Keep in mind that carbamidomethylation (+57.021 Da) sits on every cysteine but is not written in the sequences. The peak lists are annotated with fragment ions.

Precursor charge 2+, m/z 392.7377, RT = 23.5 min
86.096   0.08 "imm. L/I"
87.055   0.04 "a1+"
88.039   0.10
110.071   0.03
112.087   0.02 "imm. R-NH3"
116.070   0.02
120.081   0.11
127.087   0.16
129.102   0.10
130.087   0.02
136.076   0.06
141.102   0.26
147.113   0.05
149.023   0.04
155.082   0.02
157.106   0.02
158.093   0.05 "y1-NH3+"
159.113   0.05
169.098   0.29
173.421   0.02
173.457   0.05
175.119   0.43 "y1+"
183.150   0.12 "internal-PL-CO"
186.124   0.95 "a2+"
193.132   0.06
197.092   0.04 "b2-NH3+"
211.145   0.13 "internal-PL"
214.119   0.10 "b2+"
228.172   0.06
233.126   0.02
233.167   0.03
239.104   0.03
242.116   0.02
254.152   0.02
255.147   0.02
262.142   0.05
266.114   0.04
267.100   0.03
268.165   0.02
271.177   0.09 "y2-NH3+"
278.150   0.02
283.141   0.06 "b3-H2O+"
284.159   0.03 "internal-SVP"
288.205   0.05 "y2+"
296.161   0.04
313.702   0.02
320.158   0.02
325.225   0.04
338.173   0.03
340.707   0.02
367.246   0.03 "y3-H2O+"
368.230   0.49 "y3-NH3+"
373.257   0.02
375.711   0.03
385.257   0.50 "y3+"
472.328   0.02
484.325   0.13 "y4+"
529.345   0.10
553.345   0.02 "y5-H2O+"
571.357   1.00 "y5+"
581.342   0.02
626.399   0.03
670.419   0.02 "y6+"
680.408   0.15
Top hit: NVSVPLR
Assignment confidence: confident, 99%
Runners-up: none found
Modified residues: none
Calculated monoisotopic mass: 783.4603 Da
Precursor mass error: +0.7 ppm
Share of listed intensity explained: 65%
Bonds covered: 6 of 6
Precursor neutral mass: 783.461 Da

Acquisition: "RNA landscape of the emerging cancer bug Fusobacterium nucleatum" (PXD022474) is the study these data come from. The sample was sourced from Fusobacterium nucleatum subsp. nucleatum ATCC 23726. Experimental condition: strain: ATCC 23726. The protein sample was treated with trypsin for digestion. The instrument in this experiment was Orbitrap Fusion; ions were fragmented by HCD.